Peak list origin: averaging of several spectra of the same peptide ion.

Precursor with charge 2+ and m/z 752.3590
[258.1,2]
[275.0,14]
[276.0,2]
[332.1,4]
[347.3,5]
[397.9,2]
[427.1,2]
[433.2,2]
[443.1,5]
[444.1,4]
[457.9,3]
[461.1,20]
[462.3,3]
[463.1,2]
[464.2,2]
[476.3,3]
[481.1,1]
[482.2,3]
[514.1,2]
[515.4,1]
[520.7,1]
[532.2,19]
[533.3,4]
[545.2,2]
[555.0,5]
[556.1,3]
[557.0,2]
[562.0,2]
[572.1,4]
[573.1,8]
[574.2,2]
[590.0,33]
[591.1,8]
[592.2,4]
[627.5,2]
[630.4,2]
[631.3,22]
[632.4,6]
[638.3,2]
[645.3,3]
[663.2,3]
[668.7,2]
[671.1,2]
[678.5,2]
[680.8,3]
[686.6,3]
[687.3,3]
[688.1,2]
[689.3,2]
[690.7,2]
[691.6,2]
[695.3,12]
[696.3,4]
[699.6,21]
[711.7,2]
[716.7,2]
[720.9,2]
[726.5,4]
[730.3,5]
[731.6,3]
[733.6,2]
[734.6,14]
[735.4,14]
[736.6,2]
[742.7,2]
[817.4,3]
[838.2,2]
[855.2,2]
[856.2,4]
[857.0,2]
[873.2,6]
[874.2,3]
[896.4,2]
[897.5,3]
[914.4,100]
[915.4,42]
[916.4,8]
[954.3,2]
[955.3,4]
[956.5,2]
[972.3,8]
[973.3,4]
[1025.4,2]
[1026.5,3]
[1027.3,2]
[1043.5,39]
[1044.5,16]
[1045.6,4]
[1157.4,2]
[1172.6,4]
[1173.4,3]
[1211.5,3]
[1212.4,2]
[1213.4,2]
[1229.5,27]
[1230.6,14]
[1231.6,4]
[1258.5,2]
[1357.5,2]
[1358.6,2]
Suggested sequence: NC(cam)GEEPSVVANTVK
Posterior probability: 99%
Mods: carbamidomethylation on C2
Calculated monoisotopic mass: 1502.7035 Da
Matched intensity: 70%
Backbone bonds with an ion: 11 of 13
Protein: Chaperonin GroEL (groEL, P0A6F5)
Protein's organism: Escherichia coli
Stretches of unproven order: A10-N11, T12-V13
Identified fragments:
914.4,y9
915.4,y9 M+1
1043.5,y10
590.0,b5
1229.5,y12
631.3,y6
461.1,b4 or y4
532.2,y5
1044.5,y10 M+1
275.0,b2
1230.6,y12 M+1
695.3,y13^2
591.1,b5 M+1
573.1,b5-17
972.3,b9
873.2,b8
632.4,y6 M+1
730.3,y7
1172.6,y11
572.1,b5-18
856.2,b8-17
533.3,y5 M+1
332.1,b3
973.3,b9 M+1
955.3,b9-17
1211.5,y12-18
1173.4,y11 M+1
897.5,y9-17
817.4,y8
874.2,b8 M+1
855.2,b8-18
1357.5,b13
896.4,y9-18
562.0,a5
1212.4,y12-18 M+1
954.3,b9-18
574.2,b5-17 M+1
1157.4,b11
1358.6,b13 M+1

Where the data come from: The sample was sourced from Escherichia coli. How were the ions fragmented? By CID. Fragment masses are of low resolution, good to about 0.5 m/z.